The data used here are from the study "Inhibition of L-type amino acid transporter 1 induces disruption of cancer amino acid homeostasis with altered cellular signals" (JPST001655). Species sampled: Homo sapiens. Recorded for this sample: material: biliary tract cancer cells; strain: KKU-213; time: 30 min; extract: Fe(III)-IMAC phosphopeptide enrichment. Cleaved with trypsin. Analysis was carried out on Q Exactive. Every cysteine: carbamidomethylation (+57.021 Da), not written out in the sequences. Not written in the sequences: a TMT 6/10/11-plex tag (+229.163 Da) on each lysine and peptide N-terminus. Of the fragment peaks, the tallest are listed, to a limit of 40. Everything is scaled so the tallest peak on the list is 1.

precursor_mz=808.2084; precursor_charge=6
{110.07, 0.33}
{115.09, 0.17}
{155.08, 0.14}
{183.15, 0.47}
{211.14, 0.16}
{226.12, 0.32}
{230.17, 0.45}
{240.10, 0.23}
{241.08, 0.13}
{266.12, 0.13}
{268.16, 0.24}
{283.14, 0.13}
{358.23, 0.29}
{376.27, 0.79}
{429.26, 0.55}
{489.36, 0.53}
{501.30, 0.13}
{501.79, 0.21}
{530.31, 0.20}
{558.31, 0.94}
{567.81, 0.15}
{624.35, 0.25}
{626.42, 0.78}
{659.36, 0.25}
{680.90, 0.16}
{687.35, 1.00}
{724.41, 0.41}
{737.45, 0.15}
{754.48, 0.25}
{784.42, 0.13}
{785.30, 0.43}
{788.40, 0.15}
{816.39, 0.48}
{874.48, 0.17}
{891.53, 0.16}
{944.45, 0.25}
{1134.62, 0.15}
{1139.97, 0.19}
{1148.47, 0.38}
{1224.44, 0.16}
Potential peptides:
1. GAAEEEQQDS(+79.97)GS(+79.97)EPRGDEDDIPLGPQSNVSLLDQHQHLK, probability 65%
2. GAAEEEQQDS(+79.97)GSEPRGDEDDIPLGPQS(+79.97)NVSLLDQHQHLK, probability 15%
3. GAAEEEQQDSGS(+79.97)EPRGDEDDIPLGPQS(+79.97)NVSLLDQHQHLK, probability 5%
Same sequence; the site is what is uncertain.
Measured neutral mass: 4843.207 Da
Peak labels, assuming the first:
{110.07, 0.33} Imm-H
{115.09, 0.17} unknown
{155.08, 0.14} int(GP)
{183.15, 0.47} int(IP-28)
{211.14, 0.16} int(IP)
{226.12, 0.32} int(PQ)
{230.17, 0.45} cleaved tag
{240.10, 0.23} unknown
{241.08, 0.13} unknown
{266.12, 0.13} int(QH)
{268.16, 0.24} int(PLG)
{283.14, 0.13} int(GPQ)
{358.23, 0.29} b2
{376.27, 0.79} y1
{429.26, 0.55} b3
{489.36, 0.53} y2
{501.30, 0.13} unknown
{501.79, 0.21} y6-17^2
{530.31, 0.20} a4
{558.31, 0.94} b4
{567.81, 0.15} y7^2
{624.35, 0.25} y8^2
{626.42, 0.78} y3
{659.36, 0.25} a5
{680.90, 0.16} y9^2
{687.35, 1.00} b5
{724.41, 0.41} y10^2
{737.45, 0.15} y4-17
{754.48, 0.25} y4
{784.42, 0.13} unknown
{785.30, 0.43} unknown
{788.40, 0.15} a6
{816.39, 0.48} b6
{874.48, 0.17} y13^2
{891.53, 0.16} y5
{944.45, 0.25} b7
{1134.62, 0.15} y7
{1139.97, 0.19} unknown
{1148.47, 0.38} unknown
{1224.44, 0.16} unknown